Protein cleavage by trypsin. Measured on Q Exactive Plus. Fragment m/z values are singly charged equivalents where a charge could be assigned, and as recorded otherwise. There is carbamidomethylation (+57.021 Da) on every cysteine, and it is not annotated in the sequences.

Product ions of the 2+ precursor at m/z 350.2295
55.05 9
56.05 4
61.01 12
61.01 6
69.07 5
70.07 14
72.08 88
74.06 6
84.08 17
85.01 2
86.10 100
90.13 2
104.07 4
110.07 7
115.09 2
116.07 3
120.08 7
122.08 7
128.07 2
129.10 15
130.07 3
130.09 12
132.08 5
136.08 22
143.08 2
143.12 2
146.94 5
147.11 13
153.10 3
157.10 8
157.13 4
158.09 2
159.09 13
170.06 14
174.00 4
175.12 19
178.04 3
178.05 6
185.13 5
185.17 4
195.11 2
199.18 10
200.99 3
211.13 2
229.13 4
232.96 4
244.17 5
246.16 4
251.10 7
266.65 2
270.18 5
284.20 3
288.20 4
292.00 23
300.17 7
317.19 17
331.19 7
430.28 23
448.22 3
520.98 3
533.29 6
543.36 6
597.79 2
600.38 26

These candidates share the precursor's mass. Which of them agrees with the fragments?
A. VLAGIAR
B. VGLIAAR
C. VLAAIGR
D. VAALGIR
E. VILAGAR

The answer is B.

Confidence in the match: 0.99
Peak assignments: 175.12 -> y1, 246.16 -> y2, 317.19 -> y3, 430.28 -> y4, 543.36 -> y5, 600.38 -> y6, 157.10 -> b2, 270.18 -> b3, 158.09 -> y1-NH3, 229.13 -> y2-NH3, 300.17 -> y3-NH3, 129.10 -> a2, 115.09 -> int(AA-CO), 143.08 -> int(AA), 157.13 -> int(IA-CO), 185.13 -> int(IA), 284.20 -> int(GLI), 72.08 -> Imm-V, 86.10 -> Imm-L/I